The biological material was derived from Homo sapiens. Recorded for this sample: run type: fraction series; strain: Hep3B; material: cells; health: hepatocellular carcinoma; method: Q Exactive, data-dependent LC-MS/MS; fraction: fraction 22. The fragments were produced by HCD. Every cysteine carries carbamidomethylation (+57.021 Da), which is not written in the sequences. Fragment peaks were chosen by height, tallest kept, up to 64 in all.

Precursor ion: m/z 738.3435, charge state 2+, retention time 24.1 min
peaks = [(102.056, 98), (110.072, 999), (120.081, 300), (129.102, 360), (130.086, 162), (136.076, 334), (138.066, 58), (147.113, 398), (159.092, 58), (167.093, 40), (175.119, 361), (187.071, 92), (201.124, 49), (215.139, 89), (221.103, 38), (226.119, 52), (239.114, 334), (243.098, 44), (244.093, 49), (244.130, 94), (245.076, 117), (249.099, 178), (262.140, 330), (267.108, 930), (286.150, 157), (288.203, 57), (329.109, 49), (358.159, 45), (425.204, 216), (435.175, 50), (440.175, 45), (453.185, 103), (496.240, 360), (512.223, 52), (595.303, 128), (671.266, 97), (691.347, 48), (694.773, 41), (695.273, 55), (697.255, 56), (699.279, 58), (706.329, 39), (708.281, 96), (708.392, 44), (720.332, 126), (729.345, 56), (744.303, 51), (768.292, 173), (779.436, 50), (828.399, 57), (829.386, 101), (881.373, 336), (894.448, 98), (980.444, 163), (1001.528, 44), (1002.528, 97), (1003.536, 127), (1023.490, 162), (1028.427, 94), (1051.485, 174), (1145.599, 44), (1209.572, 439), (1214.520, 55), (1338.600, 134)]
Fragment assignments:
- 147.11: y1 +K
- 262.14: y2 +D
- 425.20: y3 +Y
- 496.24: y4 +A
- 595.30: y5 +V
- 708.39: y6 +L
- 779.44: y7 +A
- 894.45: y8 +D
- 1023.49: y9 +E
- 1209.57: y10 +W
- 1338.60: y11 +E
- 267.11: b2 +HE
- 453.19: b3 +W
- 697.26: b5 +ED
- 768.29: b6 +A
- 881.37: b7 +L
- 980.44: b8 +V
- 1051.49: b9 +A
- 129.10: y1-H2O
- 130.09: y1-NH3
- 244.13: y2-H2O
- 249.10: b2-H2O
- 435.18: b3-H2O
- 239.11: a2
- 729.35: precursor-H2O(2+)
- 187.07: internal DA
- 245.08: internal ED
- 102.06: imm E
- 110.07: imm H
- 136.08: imm Y
- 159.09: imm W
Possible sequences:
  HEWEDALVAYDK: 0.99
Mods: none
Formula: C67H94N16O22
Cleavages seen: 11 of 11